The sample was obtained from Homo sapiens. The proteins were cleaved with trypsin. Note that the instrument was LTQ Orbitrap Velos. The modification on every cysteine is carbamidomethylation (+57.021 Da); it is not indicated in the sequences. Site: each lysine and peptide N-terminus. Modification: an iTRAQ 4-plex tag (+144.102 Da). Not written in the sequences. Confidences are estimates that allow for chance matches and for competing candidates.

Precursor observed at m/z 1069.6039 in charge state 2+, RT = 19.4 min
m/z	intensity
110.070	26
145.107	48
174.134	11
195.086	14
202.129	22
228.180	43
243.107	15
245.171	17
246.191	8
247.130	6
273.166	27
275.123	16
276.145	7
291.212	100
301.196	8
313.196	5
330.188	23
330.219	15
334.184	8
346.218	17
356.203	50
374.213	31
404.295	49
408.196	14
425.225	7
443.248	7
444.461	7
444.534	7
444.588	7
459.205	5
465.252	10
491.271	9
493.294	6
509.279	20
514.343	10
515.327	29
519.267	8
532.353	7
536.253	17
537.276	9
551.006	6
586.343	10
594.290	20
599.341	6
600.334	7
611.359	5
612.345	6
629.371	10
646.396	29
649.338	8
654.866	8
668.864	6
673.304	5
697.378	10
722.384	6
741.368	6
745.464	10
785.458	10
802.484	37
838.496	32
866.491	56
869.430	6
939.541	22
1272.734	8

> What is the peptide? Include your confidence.
- GATYGKPVHHGVNQLK [90%]

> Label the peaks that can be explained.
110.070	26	Imm-H
145.107	48	intact tag
174.134	11	a1
195.086	14	int HG
202.129	22	b1
228.180	43	?
243.107	15	int NQ
245.171	17	a2
246.191	8	?
247.130	6	int HH-CO
273.166	27	b2
275.123	16	int HH
276.145	7	?
291.212	100	y1
301.196	8	?
313.196	5	?
330.188	23	?
330.219	15	int GK
334.184	8	int PVH
346.218	17	a3
356.203	50	b3-H2O
374.213	31	b3
404.295	49	y2
408.196	14	int HGVN
425.225	7	?
443.248	7	?
444.461	7	?
444.534	7	?
444.588	7	?
459.205	5	?
465.252	10	?
491.271	9	?
493.294	6	?
509.279	20	a4
514.343	10	y3-H2O
515.327	29	y3-NH3
519.267	8	b4-H2O
532.353	7	y3
536.253	17	?
537.276	9	b4
551.006	6	?
586.343	10	?
594.290	20	b5
599.341	6	?
600.334	7	b9++
611.359	5	?
612.345	6	?
629.371	10	y4-NH3
646.396	29	y4
649.338	8	?
654.866	8	?
668.864	6	b10++
673.304	5	?
697.378	10	b11++
722.384	6	?
741.368	6	?
745.464	10	y5
785.458	10	y6-NH3
802.484	37	y6
838.496	32	a6
866.491	56	b6
869.430	6	?
939.541	22	y7
1272.734	8	?

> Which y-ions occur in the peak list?
y1, y2, y3, y4, y5, y6 and y7.